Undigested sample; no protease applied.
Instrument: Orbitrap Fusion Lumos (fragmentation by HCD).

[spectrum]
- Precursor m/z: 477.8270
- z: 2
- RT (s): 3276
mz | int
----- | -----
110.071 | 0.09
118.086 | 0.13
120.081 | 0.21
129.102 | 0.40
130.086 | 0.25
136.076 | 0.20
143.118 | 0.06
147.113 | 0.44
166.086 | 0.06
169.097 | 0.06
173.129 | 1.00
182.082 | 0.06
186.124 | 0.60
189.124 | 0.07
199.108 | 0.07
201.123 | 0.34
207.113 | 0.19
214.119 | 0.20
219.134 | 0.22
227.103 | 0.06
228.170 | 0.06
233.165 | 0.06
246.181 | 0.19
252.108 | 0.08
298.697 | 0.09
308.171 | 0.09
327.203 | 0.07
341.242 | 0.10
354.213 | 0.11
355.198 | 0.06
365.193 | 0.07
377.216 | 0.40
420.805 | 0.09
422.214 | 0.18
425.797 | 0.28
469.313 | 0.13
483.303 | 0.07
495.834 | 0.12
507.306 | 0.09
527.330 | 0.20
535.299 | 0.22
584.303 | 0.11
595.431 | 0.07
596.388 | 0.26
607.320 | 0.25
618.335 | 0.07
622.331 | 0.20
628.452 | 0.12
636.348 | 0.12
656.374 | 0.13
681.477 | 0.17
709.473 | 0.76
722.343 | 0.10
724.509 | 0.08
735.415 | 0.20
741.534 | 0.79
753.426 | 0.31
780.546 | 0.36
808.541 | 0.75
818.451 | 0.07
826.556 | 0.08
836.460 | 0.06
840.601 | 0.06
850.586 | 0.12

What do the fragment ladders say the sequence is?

Precursor at m/z 477.8270 and 2+, hence neutral mass 953.639 Da.

y ladder, read from the C-terminal end, beginning with water plus a proton (19.018):
y1 147.113: +128.095 = K
y2 246.181: +99.068 = V
y(n) 628.452: +382.271 = an unread stretch
y(n) 741.534: +113.082 = L/I
y(n) 840.601: +99.067 = V
Gap from the last y ion to MH+: 114.05 = N

The b series goes from the N-terminus, and its starting value is a proton (1.007):
b2 214.119: +213.112 = maybe G + R, or N + V; order not shown
b3 327.203: +113.084 = L/I
b4 483.303: +156.100 = R
b5 596.388: +113.085 = L/I
b6 709.473: +113.085 = L/I
b7 808.541: +99.068 = V
Delta (MH+ - H2O - last b): 128.10 = K

This spectrum was matched to NVIRLLVK, which has a computed mass of 953.639 Da. The masses do not tell L from I, so that choice is not read from the ladders.

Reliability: very high, 99%
Marked peaks: 147.113 is y1, 246.181 is y2, 628.452 is y5, 741.534 is y6, 840.601 is y7, 420.805 is y7++, 214.119 is b2, 327.203 is b3, 483.303 is b4, 596.388 is b5, 298.697 is b5++, 709.473 is b6, 808.541 is b7, 129.102 is y1-H2O, 130.086 is y1-NH3, 228.170 is y2-H2O, 724.509 is y6-NH3, 186.124 is a2, 681.477 is a6, 780.546 is a7, 469.313 is precursor-NH3++
Probable co-eluting peptide: SLAVHNITV, 2+, precursor 477.27. Ions: 118.086 is y1, 201.123 is b2, 219.134 is y2, 622.331 is b6, 735.415 is b7, 753.426 is y7, 836.460 is b8